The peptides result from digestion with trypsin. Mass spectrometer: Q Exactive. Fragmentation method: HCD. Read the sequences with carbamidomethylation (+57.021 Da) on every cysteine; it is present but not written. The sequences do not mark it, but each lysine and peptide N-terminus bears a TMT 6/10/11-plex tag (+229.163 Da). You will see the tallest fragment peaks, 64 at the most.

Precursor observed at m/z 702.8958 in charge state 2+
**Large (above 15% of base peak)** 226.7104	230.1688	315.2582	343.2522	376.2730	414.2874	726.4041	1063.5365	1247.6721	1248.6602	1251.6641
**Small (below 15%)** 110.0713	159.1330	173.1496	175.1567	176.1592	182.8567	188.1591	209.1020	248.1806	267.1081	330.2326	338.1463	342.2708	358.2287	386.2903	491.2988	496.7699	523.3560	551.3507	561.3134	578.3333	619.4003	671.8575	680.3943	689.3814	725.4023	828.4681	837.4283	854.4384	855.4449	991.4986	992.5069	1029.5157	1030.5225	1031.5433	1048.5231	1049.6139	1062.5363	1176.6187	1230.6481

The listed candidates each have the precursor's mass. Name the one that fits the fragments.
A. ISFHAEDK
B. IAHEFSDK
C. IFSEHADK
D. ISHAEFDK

Candidate B: IAHEFSDK. Per candidate, the matched b and y ions number 6 for A, 12 for B, 6 for C and 5 for D.

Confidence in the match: secure
Fragment matches: y(1) 376.2730, y(2) 491.2988, y(3) 578.3333, y(4) 725.4023, y(5) 854.4384, y(6) 991.4986, y(7) 1062.5363, b(1) 343.2522, b(2) 414.2874, b(3) 551.3507, b(4) 680.3943, b(7) 1029.5157, y(3)-NH3 561.3134, y(5)-NH3 837.4283, a(1) 315.2582, a(2) 386.2903, a(3) 523.3560, internal AHE 338.1463, imm. H 110.0713, whole tag 230.1688